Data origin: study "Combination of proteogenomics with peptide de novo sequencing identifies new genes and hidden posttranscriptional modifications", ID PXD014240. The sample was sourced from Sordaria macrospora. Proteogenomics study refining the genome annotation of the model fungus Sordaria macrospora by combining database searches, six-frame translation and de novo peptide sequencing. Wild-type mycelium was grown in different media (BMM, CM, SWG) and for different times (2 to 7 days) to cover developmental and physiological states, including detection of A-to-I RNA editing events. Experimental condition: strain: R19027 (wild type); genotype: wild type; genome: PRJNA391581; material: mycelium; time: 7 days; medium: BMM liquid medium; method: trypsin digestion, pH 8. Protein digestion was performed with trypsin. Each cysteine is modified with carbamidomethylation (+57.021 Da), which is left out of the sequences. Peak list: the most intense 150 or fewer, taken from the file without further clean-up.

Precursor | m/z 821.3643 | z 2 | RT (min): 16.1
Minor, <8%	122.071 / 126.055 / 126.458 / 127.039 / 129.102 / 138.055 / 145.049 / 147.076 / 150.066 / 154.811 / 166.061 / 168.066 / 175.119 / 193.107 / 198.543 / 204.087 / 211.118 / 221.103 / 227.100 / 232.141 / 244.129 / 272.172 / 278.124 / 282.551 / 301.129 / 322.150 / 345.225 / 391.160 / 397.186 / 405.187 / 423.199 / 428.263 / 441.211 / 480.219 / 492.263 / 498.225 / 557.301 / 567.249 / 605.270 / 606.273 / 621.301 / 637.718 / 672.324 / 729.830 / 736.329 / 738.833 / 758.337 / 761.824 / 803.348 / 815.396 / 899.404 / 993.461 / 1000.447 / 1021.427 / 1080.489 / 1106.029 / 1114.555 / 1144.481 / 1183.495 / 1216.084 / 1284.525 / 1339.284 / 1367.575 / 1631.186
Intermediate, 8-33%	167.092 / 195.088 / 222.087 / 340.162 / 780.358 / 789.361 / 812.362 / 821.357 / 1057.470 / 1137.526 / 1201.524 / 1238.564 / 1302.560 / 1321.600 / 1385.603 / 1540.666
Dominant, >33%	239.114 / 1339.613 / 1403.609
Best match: THTTGSGTYDEM(+15.99)IGR [0.99]
Modifications: oxidation on M12 | Precursor mass error: +2.4 ppm | Cleavages seen: 14 of 14 | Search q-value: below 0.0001 | Observed mass: 1640.714 Da
Assignments:
239.114 b(2)
1339.613 y(13)-CH4SO
1403.609 y(13)
1238.564 y(12)-CH4SO
1302.560 y(12)
340.162 b(3)
1201.524 y(11)
812.362 parent-H2O^2
1385.603 y(13)-H2O
1540.666 y(14)
789.361 parent-CH4SO^2
1057.470 y(9)
1144.481 y(10)
621.301 y(5)
993.461 y(9)-CH4SO
557.301 y(5)-CH4SO
322.150 b(3)-H2O
211.118 a(2)
221.103 b(2)-H2O
1080.489 y(10)-CH4SO
423.199 b(4)-H2O
736.329 y(6)
761.824 y(14)-H2O^2
1000.447 y(8)
899.404 y(7)
175.119 y(1)
567.249 b(6)-H2O
428.263 y(4)-CH4SO
1183.495 y(11)-H2O
345.225 y(3)
480.219 b(5)-H2O
232.141 y(2)
1021.427 b(10)
441.211 b(4)
397.186 internal-HTTG
492.263 y(4)
498.225 b(5)